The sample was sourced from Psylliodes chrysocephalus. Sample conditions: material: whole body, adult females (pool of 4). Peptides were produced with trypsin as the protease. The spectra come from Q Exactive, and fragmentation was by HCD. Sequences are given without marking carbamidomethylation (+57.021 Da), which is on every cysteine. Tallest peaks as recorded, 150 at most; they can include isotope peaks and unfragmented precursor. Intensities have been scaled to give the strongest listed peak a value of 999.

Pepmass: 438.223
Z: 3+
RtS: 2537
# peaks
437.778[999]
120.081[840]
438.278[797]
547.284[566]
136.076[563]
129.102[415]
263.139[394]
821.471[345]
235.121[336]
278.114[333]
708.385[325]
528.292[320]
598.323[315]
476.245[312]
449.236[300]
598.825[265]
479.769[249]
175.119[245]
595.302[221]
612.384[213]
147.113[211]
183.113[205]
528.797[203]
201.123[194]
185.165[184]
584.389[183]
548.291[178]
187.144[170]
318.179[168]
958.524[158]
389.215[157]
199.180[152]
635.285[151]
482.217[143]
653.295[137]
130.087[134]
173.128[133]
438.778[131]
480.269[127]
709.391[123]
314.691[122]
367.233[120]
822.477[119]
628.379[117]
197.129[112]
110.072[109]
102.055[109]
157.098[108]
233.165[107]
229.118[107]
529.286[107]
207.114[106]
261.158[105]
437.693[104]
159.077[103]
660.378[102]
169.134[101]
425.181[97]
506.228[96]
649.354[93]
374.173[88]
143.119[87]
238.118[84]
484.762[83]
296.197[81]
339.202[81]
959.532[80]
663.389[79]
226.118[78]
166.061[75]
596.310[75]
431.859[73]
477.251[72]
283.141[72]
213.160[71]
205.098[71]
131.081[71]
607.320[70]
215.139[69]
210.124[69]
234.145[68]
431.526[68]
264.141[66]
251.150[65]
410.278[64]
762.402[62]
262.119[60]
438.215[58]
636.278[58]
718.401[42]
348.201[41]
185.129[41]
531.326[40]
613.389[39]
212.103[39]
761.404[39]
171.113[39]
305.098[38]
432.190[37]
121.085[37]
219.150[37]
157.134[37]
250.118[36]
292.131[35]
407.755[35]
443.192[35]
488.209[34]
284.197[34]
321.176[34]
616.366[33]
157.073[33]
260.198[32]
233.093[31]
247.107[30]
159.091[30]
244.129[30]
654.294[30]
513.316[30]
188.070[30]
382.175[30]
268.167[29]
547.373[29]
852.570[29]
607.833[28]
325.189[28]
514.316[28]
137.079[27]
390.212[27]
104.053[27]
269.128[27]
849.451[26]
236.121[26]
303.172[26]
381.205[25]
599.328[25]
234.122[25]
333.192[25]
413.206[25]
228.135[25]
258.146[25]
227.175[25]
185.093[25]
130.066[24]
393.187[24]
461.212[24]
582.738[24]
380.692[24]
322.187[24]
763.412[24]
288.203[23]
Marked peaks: 102.06 a1, 120.08 immonium F, 121.09 immonium F isotope, 129.10 y1-18, 130.09 y1-17, 131.08 y2(2+), 136.08 immonium Y, 137.08 immonium Y isotope, 147.11 y1, 201.12 a2, 229.12 b2, 244.13 y2-17, 261.16 y2, 318.18 y3, 374.17 b3-18, 389.22 y4, 425.18 int YNF, 476.25 y5, 477.25 y5 isotope, 488.21 b4-18, 506.23 b4, 547.28 y6, 548.29 y6 isotope, 635.29 b5-18, 636.28 b5-17, 653.30 b5, 654.29 b5 isotope, 660.38 y7
Leading candidate: EVYNFLASAGNK [0.99]
Chemical formula: C59H89N15O19 | Monoisotopic mass: 1311.6459 Da | Matched intensity: 29% | Protein match: Aconitate hydratase, mitochondrial (PSYICH_LOCUS15597, A0A9P0GMS2) | Position in protein: 155-166 | Organism: Psylliodes chrysocephalus | Observed mass: 1311.647 Da
Probably mixed in: VGTPHLLICFR [z=3] - 157.10 b2, 175.12 y1, 258.15 b3, 322.19 y2, 482.22 y3, 595.30 y4, 708.39 y5, 821.47 y6